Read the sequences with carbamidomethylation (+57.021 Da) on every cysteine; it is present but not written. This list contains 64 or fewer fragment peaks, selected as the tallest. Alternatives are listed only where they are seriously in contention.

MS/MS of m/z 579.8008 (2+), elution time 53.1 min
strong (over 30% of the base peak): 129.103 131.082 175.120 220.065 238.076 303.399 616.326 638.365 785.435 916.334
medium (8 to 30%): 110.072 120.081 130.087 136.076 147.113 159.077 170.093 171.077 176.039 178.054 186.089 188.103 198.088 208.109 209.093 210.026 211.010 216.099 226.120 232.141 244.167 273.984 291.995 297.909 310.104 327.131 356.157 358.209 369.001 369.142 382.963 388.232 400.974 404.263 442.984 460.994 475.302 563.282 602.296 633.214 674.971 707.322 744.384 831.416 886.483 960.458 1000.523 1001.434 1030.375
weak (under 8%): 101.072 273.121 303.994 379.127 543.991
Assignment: SANTFYATKR [0.99]
Modified residues: none; Chemical formula: C51H79N15O16; Explained intensity: 24%; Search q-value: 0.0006; Organism: Drosophila melanogaster; Specificity: one end was not made by the enzyme; Order taken from the database: S1-A2, T8-K9
Ions assigned:
175.120 → y1
404.263 → y3
475.302 → y4
638.365 → y5
785.435 → y6
886.483 → y7
1000.523 → y8
159.077 → b2
273.121 → b3
356.157 → b4-H2O
131.082 → a2
120.081 → immonium F
136.076 → immonium Y

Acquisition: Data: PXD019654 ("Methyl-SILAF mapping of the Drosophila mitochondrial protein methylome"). The sample was obtained from Drosophila melanogaster. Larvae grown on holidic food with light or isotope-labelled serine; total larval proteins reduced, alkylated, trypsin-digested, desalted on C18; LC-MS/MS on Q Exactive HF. Peptides were generated by digestion with trypsin. Precursor fragmentation: HCD.